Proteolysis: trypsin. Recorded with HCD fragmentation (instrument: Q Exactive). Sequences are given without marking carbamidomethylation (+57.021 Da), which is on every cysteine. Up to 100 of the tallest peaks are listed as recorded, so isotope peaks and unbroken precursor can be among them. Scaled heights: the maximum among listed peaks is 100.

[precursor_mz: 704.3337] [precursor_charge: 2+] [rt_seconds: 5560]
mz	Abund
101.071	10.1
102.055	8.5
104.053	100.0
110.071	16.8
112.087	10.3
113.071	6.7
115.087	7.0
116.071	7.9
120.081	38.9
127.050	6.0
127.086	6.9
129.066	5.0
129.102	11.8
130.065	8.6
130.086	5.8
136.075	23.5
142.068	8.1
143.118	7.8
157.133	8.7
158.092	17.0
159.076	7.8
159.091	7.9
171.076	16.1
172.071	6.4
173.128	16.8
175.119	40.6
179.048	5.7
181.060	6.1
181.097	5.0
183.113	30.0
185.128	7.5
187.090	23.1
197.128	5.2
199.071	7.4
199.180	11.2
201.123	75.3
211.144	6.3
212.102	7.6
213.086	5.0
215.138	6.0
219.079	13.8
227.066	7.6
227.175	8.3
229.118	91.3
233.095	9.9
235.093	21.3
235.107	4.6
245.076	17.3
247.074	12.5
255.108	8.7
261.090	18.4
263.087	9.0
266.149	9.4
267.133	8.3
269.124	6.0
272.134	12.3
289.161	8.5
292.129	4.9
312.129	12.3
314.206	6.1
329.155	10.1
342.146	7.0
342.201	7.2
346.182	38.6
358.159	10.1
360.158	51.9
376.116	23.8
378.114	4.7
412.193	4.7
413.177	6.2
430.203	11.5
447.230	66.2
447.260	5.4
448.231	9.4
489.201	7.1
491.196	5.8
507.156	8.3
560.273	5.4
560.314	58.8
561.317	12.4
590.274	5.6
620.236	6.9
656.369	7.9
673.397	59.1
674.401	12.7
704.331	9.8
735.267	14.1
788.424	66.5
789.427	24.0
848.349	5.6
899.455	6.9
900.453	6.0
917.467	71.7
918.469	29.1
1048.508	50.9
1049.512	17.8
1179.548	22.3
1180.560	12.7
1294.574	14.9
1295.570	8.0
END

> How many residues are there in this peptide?
12 residues.

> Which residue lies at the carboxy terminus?
Arginine [R].

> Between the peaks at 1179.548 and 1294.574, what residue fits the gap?
The spacing comes out at 115.026. That corresponds to aspartate (D), residue mass 115.027.

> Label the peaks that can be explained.
175.12 [y1 +R] | 289.16 [y2 +N] | 346.18 [y3 +G] | 447.23 [y4 +T] | 560.31 [y5 +L] | 673.40 [y6 +L] | 788.42 [y7 +D] | 917.47 [y8 +E] | 1048.51 [y9 +M] | 1179.55 [y10 +M] | 590.27 [y10++] | 1294.57 [y11 +D] | 229.12 [b2 +LD] | 360.16 [b3 +M] | 491.20 [b4 +M] | 620.24 [b5 +E] | 735.27 [b6 +D] | 848.35 [b7 +L] | 158.09 [y1-NH3] | 272.13 [y2-NH3] | 329.16 [y3-NH3] | 430.20 [y4-NH3] | 656.37 [y6-NH3] | 899.46 [y8-H2O] | 342.15 [b3-H2O] | 201.12 [a2] | 704.33 [precursor++] | 159.08 [internal-TG] | 172.07 [internal-GN] | 197.13 [internal-LT-H2O] | 199.18 [internal-LL-CO] | 215.14 [internal-LT] | 219.08 [internal-DM-CO] | 227.07 [internal-ED-H2O] | 227.18 [internal-LL] | 233.10 [internal-ME-CO] | 235.09 [internal-MM-CO] | 245.08 [internal-ED] | 247.07 [internal-DM] | 261.09 [internal-ME] | 263.09 [internal-MM] | 342.20 [internal-DLL] | 358.16 [internal-EDL] | 376.12 [internal-MED] | 378.11 [internal-DMM] | 489.20 [internal-MEDL] | 507.16 [internal-DMME] | 102.06 [immonium E] | 104.05 [immonium M] | 112.09 [immonium R-NH3] | 448.23 [y4 M+1] | 561.32 [y5 M+1] | 674.40 [y6 M+1] | 789.43 [y7 M+1] | 900.45 [y8-H2O M+1] | 918.47 [y8 M+1] | 1049.51 [y9 M+1] | 1180.56 [y10 M+1] | 1295.57 [y11 M+1]

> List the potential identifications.
1. LDMMEDLLTGNR (prob. 0.99)

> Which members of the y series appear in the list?
y1, y2, y3, y4, y5, y6, y7, y8, y9, y10 and y11.

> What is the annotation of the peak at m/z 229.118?
Ion b2 is the peak at m/z 229.118: the first 2 residues (LD), charge 1+.